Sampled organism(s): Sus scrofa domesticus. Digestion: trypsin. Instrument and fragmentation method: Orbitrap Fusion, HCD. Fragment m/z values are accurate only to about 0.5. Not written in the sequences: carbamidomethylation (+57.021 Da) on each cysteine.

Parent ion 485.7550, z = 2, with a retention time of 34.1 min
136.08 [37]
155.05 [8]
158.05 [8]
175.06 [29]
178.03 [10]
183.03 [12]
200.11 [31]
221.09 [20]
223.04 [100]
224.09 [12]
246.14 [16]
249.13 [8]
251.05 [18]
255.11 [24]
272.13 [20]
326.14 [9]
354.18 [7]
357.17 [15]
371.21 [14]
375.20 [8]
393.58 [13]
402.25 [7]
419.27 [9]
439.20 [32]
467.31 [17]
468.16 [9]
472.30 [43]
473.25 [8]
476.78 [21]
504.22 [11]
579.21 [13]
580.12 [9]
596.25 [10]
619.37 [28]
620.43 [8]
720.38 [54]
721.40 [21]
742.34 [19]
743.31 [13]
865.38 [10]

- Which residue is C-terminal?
  Arginine (R)

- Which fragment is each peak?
  y1	175.06
y2	272.13
y3	371.21
y4	472.30
y5	619.37
y6	720.38
b2	251.05
y1-NH3	158.05
y2-NH3	255.11
y3-NH3	354.18
y7-H2O	865.38
a2	223.04
parent-H2O++	476.78
imm. Y	136.08
y4 isotope	473.25
y5 isotope	620.43
y6 isotope	721.40

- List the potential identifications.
  SYTFTVPR (confident)

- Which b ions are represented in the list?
  b2.

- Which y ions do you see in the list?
  y1, y2, y3, y4, y5 and y6.

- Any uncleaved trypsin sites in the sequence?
  None were missed.

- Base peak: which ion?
  m/z 223.04 is assigned as a2, that is, the first 2 residues (SY), charge 1+, minus CO.